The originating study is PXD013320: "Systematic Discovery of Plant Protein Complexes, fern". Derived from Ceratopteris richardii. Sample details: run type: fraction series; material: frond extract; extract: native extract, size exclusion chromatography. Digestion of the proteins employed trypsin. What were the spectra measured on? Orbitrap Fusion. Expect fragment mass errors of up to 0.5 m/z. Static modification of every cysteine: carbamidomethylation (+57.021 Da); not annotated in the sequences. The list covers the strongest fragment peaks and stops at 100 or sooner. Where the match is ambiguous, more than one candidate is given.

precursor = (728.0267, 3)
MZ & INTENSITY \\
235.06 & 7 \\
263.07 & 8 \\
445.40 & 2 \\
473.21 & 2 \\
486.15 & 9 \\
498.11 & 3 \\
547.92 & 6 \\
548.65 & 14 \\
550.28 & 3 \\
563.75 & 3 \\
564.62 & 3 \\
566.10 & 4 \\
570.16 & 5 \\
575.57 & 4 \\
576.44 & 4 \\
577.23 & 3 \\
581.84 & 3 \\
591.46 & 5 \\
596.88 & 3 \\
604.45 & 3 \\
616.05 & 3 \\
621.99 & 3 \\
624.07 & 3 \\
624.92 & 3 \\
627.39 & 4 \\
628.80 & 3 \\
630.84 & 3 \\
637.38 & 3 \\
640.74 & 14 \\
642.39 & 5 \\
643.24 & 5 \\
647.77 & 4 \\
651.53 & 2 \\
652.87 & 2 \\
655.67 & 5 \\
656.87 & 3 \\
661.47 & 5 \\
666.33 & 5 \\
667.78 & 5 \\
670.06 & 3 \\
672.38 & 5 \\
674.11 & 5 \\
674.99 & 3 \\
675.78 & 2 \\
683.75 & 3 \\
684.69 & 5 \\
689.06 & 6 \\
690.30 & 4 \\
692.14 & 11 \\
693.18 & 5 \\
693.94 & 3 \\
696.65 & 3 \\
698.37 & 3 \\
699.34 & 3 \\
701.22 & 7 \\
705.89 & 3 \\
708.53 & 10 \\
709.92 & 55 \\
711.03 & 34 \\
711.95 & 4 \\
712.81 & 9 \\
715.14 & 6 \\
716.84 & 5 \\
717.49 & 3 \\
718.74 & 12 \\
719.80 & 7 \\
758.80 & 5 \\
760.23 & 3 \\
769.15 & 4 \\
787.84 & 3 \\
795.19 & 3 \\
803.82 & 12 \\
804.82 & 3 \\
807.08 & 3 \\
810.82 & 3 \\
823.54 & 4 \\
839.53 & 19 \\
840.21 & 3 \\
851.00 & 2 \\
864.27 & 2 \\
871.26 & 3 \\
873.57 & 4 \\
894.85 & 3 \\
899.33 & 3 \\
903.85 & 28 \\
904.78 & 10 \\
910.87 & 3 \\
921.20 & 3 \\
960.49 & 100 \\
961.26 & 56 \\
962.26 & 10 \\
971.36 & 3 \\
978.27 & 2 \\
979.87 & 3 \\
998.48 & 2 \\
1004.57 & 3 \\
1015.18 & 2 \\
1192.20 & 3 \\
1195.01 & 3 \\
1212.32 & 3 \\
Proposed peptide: YVIEAANHPTDPDADEILAK (99%)
Chemical formula: C96H148N24O34
Theoretical neutral mass: 2181.0590 Da
Precursor mass error: -0.3 ppm
Cleavages seen: 7 of 19
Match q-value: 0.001
Protein: Glutamate dehydrogenase (KP509_14G088200, A0A8T2TA27)
Taxon: Ceratopteris richardii
Observed mass: 2181.058 Da
Fragment assignments: {"263.07": "b2", "486.15": "y9(2+)", "548.65": "b10(2+)", "640.74": "y18(3+)", "712.81": "b13(2+)", "803.82": "y15(2+)", "839.53": "y16(2+)", "903.85": "y17(2+)", "960.49": "y18(2+)"}